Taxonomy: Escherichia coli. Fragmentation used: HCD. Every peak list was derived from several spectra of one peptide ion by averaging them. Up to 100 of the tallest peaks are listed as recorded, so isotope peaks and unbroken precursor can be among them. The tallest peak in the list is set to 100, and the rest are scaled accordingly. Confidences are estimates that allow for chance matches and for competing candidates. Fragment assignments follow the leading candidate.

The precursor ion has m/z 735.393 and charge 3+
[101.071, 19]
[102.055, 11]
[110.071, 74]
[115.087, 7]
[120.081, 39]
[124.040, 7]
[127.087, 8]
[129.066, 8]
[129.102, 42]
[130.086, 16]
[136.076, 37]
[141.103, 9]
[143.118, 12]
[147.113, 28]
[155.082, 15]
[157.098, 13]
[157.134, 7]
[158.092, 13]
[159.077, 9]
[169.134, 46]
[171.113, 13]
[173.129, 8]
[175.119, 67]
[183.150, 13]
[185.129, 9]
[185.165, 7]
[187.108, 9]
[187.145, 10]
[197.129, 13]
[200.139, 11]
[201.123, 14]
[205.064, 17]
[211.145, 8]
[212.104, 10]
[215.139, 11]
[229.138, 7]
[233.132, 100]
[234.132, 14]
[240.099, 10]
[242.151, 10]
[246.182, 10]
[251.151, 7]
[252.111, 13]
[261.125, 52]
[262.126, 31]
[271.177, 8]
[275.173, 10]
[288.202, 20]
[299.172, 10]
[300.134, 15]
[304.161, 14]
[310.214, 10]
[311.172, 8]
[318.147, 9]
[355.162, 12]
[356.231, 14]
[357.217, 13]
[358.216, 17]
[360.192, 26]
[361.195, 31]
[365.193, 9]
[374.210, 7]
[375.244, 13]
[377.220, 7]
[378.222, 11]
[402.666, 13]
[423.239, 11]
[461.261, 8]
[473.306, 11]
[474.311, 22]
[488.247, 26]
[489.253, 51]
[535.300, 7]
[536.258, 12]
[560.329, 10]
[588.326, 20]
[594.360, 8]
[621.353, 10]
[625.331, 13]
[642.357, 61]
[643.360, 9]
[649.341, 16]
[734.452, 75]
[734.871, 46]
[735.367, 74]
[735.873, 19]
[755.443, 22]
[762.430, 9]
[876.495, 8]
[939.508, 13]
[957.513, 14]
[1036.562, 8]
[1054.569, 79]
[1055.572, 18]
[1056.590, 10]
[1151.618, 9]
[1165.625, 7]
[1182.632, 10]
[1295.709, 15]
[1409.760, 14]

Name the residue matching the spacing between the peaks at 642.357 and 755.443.
It works out to 113.086, which fits leucine or isoleucine (L/I) (residue mass 113.084).

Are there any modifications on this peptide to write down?
Yes, record oxidation on M1 and oxidation on W12.

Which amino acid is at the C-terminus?
Arginine, R.

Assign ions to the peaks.
175.119: y_1 | 288.202: y_2 | 642.357: y_5 | 755.443: y_6 | 378.222: y_6++ | 957.513: y_7 | 1054.569: y_8 | 1182.632: y_9 | 1295.709: y_10 | 1409.760: y_11 | 261.125: b_2 | 374.210: b_3 | 158.092: y_1-NH3 | 271.177: y_2-NH3 | 625.331: y_5-NH3 | 939.508: y_7-H2O | 1036.562: y_8-H2O | 197.129: b_2-CH4SO | 310.214: b_3-CH4SO | 594.360: b_6-CH4SO | 233.132: a_2 | 355.162: internal PQE | 365.193: internal NIH | 101.071: imm. Q | 102.055: imm. E | 110.071: imm. H | 234.132: a_2 iso1 | 643.360: y_5 iso1 | 1055.572: y_8 iso1 | 1056.590: y_8 iso2

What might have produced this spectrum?
M(+15.99)IIGNIHNLQPW(+15.99)LPQELR
Match probability: 99%